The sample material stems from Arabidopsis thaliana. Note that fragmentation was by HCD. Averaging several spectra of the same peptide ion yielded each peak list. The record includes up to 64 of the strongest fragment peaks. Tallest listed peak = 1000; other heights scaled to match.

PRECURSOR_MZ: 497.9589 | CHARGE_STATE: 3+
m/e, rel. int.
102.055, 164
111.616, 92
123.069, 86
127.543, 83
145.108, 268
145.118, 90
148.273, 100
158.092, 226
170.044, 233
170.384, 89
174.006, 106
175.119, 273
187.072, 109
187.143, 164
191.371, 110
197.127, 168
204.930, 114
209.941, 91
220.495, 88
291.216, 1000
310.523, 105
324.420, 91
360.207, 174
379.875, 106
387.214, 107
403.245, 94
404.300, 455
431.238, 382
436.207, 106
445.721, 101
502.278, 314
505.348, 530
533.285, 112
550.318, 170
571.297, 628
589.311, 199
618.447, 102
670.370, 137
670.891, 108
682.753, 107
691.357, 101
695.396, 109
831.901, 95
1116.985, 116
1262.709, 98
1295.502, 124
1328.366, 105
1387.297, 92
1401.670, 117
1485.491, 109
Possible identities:
* [iTRAQ4plex]-NTAASVGEITLK[iTRAQ4plex] [99%]
Share of listed intensity explained: 50%
Bonds covered: 7 of 11
Fragment matches:
102.055: E immonium
145.108: intact tag
187.072: int(GE)
291.216: y1
360.207: b2
403.245: a3
404.300: y2
431.238: b3
502.278: b4
505.348: y3
571.297: b5-H2O
589.311: b5
670.370: b6-H2O